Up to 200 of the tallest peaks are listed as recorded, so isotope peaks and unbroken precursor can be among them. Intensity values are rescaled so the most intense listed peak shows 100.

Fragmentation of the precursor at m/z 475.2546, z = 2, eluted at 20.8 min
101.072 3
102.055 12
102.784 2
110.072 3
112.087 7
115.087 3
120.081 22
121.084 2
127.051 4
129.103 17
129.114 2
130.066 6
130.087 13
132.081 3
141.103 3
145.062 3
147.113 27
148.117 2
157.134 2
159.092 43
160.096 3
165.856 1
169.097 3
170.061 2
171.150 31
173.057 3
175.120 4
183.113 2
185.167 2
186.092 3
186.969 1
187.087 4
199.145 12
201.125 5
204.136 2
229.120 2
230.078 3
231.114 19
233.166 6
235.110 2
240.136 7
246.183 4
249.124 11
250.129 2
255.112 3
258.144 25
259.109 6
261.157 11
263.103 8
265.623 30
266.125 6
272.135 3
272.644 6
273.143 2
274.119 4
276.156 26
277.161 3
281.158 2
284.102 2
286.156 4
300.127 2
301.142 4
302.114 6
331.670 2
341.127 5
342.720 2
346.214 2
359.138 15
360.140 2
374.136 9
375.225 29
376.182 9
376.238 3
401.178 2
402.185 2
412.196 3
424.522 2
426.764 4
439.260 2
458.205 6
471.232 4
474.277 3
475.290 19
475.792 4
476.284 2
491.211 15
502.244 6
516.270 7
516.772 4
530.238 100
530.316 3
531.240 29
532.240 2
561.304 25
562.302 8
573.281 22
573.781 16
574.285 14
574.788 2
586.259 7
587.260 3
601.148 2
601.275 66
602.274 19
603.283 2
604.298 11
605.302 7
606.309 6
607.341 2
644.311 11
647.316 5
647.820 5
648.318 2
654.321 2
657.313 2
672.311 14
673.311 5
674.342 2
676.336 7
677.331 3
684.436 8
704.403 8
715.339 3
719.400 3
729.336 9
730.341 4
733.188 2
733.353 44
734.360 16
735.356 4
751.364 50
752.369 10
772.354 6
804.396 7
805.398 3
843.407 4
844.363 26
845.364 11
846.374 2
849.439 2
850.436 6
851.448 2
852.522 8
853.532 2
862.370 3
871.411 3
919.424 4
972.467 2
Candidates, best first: {"VVFIDDGGK": "secure"}
Molecular formula: C43H68N10O14
Monoisotopic mass: 948.4916 Da
Error: +3.2 ppm
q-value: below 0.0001
Protein's organism: Nitratidesulfovibrio vulgaris
Order taken from the database: none
Peak identities: y1 +K (147.113); y2 +G (204.136); y3 +G (261.157); y4 +D (376.182); y5 +D (491.211); y6 +I (604.298); y7 +F (751.364); y8 +V (850.436); b2 +VV (199.145); b3 +F (346.214); y1-H2O (129.103); y1-NH3 (130.087); y7-H2O (733.353); a2 (171.150); int DGG (230.078); immonium F (120.081); immonium F+i (121.084); y1+i (148.117); y6+i (605.302); y6+2i (606.309); y7-H2O+i (734.360); y7+i (752.369)
Probably co-isolated: EFDRAAGDWVEK, charge 3, m/z 474.89; its peaks: y2 (276.156); y3 (375.225); y4 (561.304); y5 (676.336); y7 (804.396); b8 (862.370)

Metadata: Organisms in this study: Nitratidesulfovibrio vulgaris str. Hildenborough and Methanococcus maripaludis S2. The sample: material: whole cells; medium: CCMA medium, anaerobic, 37 °C; time: stationary phase. For digestion, trypsin was used. The instrument was Orbitrap Exploris 480, and the fragmentation method was HCD.